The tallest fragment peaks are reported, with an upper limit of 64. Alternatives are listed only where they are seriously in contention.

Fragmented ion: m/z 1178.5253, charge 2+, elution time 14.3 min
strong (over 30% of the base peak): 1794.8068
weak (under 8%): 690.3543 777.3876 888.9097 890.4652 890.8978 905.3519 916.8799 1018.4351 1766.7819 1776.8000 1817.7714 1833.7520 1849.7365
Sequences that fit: no reliable match
Measured neutral mass: 2355.036 Da

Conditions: Species sampled: Homo sapiens. Peptides were produced with trypsin as the protease. Note that the data were acquired on timsTOF Pro with CID fragmentation.